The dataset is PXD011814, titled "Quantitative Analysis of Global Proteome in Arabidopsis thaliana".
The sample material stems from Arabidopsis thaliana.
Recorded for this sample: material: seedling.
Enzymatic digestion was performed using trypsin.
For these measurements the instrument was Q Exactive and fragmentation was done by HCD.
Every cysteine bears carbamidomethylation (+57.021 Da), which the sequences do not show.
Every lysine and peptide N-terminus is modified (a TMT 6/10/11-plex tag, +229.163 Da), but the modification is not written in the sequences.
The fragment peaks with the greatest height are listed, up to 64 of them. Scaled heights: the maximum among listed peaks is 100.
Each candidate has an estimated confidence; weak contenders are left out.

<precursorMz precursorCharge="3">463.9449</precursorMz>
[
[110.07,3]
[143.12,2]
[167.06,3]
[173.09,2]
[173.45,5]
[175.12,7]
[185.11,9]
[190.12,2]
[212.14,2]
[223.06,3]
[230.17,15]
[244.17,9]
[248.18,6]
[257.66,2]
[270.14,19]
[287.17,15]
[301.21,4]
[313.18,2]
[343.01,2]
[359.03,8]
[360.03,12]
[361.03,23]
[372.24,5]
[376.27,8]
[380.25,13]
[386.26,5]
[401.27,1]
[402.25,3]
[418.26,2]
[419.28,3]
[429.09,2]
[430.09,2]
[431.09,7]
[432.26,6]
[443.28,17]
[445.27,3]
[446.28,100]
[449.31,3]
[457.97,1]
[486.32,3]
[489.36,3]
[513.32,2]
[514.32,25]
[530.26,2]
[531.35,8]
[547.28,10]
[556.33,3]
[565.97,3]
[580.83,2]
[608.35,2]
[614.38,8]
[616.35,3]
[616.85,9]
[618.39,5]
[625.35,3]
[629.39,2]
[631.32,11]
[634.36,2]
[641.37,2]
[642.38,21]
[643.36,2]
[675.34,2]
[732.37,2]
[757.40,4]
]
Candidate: SQADINKR
Probability: 0.90
Formula: C53[13C]8H106N16[15N]2O18
Precursor error: -0.9 ppm
Bonds covered: 2 of 7
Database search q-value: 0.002
Protein: Phragmoplastin DRP1C (DRP1C, Q8LF21)
Residues: 245-252
Neutral mass: 1388.813 Da
What each peak is: 175.12 = y1, 230.17 = tag ion, 380.25 = y4++, 608.35 = b7++, 629.39 = y3-NH3, 631.32 = b4